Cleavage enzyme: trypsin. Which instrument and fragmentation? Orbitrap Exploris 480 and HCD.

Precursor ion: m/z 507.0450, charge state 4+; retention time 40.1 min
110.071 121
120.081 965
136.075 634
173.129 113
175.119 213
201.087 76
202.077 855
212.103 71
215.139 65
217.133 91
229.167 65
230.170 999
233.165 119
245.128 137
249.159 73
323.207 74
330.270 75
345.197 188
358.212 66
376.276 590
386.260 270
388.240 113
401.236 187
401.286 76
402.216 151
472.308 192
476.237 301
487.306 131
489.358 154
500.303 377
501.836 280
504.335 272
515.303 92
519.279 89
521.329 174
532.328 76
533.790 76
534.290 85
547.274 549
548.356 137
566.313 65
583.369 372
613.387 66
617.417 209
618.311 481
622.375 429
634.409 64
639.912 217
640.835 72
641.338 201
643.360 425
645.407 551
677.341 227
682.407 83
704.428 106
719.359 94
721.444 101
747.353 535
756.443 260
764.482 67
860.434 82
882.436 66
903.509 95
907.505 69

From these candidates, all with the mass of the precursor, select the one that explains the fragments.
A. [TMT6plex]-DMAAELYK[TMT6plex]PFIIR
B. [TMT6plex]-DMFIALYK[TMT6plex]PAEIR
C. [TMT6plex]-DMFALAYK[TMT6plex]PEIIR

(A)

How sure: 0.99
Fragment annotation: 175.119 (y1 +R), 401.286 (y3 +II), 548.356 (y4 +F), 645.407 (y5 +P), 323.207 (y5++), 501.836 (y6++ +K[TMT6plex]), 583.369 (y7++ +Y), 639.912 (y8++ +L), 704.428 (y9++ +E), 388.240 (y11++++ +AA), 345.197 (b1 +[TMT6plex]-D), 476.237 (b2 +M), 547.274 (b3 +A), 618.311 (b4 +A), 747.353 (b5 +E), 860.434 (b6 +L), 519.279 (a3), 719.359 (a5), 201.087 (int AE), 217.133 (int PF-CO), 245.128 (int PF), 358.212 (int PFI), 521.329 (int YK[TMT6plex]), 634.409 (int LYK[TMT6plex]), 120.081 (F immonium), 136.075 (Y immonium), 230.170 (intact tag)